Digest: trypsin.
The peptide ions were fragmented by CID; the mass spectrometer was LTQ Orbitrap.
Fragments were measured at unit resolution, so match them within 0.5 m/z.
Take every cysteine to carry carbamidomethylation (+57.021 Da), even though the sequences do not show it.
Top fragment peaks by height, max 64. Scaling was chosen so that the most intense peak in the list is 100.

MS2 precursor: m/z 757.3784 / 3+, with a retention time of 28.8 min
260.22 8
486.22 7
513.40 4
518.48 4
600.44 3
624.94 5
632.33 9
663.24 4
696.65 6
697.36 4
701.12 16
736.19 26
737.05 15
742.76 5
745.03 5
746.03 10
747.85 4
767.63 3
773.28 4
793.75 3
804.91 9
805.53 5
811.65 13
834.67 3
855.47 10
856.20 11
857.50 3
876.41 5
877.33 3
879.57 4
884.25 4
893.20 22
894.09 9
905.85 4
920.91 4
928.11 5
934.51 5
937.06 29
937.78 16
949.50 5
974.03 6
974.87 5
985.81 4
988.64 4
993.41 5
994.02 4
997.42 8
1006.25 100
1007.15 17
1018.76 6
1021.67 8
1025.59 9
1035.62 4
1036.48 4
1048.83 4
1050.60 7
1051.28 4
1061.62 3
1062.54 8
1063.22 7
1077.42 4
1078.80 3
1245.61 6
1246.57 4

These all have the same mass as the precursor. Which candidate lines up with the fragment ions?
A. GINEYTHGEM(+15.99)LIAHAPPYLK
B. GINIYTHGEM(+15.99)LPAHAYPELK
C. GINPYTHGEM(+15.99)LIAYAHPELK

Answer: B

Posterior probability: 0.99
Peak assignments:
| m/z | ion |
|---|---|
| 1006.25 | b18++ |
| 937.06 | y16++ |
| 736.19 | y13++ |
| 893.20 | b16++ |
| 701.12 | y18+++ |
| 811.65 | b15++ |
| 855.47 | y15++ |
| 1025.59 | y9+ |
| 804.91 | y14++ |
| 632.33 | y5-NH3+ |
| 1062.54 | b19++ |
| 997.42 | b18-H2O++ or b18-NH3++ |
| 260.22 | y2+ |
| 1050.60 | y18++ |
| 486.22 | y4+ |
| 1245.61 | b11+ |
| 513.40 | y9++ |
| 1246.57 | b11+ 13C |
| 857.50 | y7+ |